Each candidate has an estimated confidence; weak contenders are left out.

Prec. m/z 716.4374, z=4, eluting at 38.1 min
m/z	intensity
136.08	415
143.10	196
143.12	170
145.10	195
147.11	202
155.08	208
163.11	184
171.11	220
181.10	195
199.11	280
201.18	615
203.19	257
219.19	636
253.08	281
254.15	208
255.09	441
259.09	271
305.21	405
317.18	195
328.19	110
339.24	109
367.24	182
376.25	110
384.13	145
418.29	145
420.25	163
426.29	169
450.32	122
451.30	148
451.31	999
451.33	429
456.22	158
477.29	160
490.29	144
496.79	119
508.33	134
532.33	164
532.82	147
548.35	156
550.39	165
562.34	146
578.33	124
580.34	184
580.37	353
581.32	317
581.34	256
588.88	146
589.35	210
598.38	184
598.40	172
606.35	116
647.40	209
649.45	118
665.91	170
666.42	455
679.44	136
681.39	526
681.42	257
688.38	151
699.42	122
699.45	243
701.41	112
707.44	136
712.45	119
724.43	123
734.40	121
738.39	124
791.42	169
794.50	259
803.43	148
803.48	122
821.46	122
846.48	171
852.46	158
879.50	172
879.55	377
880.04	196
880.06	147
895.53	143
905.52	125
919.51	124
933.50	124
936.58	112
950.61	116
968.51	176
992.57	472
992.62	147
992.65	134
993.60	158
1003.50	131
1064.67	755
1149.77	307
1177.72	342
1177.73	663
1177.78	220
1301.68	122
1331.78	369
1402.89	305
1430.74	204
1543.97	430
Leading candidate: [+304.2054]-K[+304.2054]NVNLPGVIVDLPTLTEK[+304.2054] (confidence 0.99)
Molecular formula: C109[13C]21H224N31[15N]3O36
Calculated mass: 2861.7358 Da
Precursor mass error: -5.3 ppm
Share of listed intensity explained: 28%
Bond coverage: 13 of 17
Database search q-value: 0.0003
Taxon: Arachis hypogaea
Peak annotations:
tag ion 305.21
b2++ 426.29
y1 451.31
y6++ 496.79
y2 580.37
int PGVIVD 581.32
b7++ 666.42
y3 681.42
b8-NH3++ 707.44
y4 794.50
b11++ 879.55
y5 895.53
b3 950.61
y6 992.57
b4 1064.67
b5 1177.73
b9 1543.97

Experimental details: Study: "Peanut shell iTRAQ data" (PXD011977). The sample was sourced from Arachis hypogaea. Sample details: run type: fraction series; material: shell; extract: high-pH reversed-phase peptide fraction; itraq channels: mixed treatment conditions. Protease: trypsin. These spectra were measured on TripleTOF 5600.